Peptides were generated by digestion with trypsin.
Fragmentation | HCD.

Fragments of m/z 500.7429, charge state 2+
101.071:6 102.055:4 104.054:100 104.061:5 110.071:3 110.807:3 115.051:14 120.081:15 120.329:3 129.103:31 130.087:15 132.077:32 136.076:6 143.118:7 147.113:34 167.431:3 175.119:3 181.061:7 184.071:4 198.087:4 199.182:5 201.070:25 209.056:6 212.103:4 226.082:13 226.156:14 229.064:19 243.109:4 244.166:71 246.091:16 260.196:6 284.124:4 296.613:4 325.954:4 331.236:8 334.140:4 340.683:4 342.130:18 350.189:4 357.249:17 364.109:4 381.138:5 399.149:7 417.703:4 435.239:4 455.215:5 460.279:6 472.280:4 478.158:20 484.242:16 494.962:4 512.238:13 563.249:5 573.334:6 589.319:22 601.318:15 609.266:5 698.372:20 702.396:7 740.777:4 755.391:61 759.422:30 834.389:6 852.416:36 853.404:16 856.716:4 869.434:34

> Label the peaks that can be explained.
147.113 = y1; 244.166 = y2; 357.249 = y3; 472.280 = y4; 601.318 = y5; 698.372 = y6; 755.391 = y7; 869.434 = y8; 246.091 = b2; 129.103 = y1-H2O; 130.087 = y1-NH3; 226.156 = y2-H2O; 340.683 = y6-H2O^2; 852.416 = y8-NH3; 229.064 = b2-NH3; 284.124 = internal GPE; 342.130 = internal PED; 399.149 = internal GPED; 455.215 = internal PEDL; 102.055 = E immonium; 104.054 = M immonium

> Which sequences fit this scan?
MNGPEDLPK - 99%

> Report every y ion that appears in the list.
y1, y2, y3, y4, y5, y6, y7 and y8.